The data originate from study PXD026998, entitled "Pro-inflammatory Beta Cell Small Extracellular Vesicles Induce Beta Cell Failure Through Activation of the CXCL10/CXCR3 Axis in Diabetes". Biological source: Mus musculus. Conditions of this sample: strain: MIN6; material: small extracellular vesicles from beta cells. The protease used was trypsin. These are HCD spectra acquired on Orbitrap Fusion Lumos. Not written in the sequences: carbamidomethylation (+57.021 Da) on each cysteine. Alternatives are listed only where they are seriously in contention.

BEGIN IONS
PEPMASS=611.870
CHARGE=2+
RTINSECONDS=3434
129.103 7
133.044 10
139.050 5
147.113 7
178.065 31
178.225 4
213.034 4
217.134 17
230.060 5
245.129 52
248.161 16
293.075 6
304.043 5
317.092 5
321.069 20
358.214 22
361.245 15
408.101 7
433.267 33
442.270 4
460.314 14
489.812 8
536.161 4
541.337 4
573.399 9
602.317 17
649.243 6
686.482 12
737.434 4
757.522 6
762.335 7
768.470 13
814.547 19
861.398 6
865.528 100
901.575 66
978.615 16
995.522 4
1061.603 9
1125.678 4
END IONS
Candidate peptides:
1) PFLPPLRPGTK (confidence 0.99)
Modifications: none
Formula: C59H95N15O13
Bond coverage: 6 of 10
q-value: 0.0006
Precursor neutral mass: 1221.725 Da
Order taken from the database: P5-G9
Peak identities: 129.10 y1-H2O; 147.11 y1; 217.13 a2; 245.13 b2; 248.16 y2; 358.21 b3; 433.27 y8^2+; 489.81 y9^2+; 768.47 y7; 865.53 y8; 978.62 y9; 1125.68 y10